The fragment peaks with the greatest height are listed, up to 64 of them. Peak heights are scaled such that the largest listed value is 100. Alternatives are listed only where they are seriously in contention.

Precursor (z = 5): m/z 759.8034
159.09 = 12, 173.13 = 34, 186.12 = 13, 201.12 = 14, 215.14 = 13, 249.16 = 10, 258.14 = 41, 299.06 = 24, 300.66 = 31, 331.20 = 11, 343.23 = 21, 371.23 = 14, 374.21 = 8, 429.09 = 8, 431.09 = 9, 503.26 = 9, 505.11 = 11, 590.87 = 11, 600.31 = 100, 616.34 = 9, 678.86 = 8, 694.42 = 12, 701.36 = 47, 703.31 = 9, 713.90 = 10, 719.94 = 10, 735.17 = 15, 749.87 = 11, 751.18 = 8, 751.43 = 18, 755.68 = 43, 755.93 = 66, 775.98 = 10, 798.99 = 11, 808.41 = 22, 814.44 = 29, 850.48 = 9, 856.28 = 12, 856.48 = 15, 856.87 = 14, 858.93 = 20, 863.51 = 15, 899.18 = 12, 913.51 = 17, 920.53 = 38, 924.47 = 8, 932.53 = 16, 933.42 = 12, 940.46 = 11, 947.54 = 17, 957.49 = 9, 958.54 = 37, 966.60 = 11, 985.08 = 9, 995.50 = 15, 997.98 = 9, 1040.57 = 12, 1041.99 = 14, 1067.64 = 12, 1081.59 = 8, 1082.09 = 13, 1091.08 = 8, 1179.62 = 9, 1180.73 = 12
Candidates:
- SLGLPTKLEKGIVTLYSDYTVC(cam)EEGKVLTPEQAR 90%
Formula: C168H276N42O55S | Theoretical neutral mass: 3793.9812 Da | Precursor mass error: -0.2 ppm | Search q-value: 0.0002 | Organism: Drosophila melanogaster | Measured neutral mass: 3793.981 Da | Order taken from the database: S1-L2, P5-K10, G11-L15, Y16-S17, V21-C22, E23-K26, Q32-R34
Fragment annotation: y3 +QAR = 374.21 | y4 +E = 503.26 | y5 +P = 600.31 | y5^2 = 300.66 | y6 +T = 701.36 | y7 +L = 814.44 | y8 +V = 913.51 | y12^2 = 678.86 | y14^2 +VC(cam) = 808.41 | y15^2 +T = 858.93 | y16^2 +Y = 940.46 | y17^2 +D = 997.98 | b2 +SL = 201.12 | b3 +G = 258.14 | b4 +L = 371.23 | b10 = 1067.64 | b15^2 = 775.98 | b18^2 +YSD = 958.54 | y10-NH3 = 1081.59 | y13-H2O^2 = 749.87 | b20-NH3^2 = 1082.09 | a2 = 173.13 | a4 = 343.23 | internal KG = 186.12 | internal TL = 215.14

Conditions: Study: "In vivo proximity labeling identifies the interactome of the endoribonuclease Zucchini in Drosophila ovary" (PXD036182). Source species: Drosophila melanogaster. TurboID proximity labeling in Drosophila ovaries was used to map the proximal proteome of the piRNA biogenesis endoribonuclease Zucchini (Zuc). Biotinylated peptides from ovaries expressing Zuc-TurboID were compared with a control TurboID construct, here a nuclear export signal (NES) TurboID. The proteins underwent trypsin digestion. Mass spectrometer Orbitrap Eclipse, fragmentation HCD.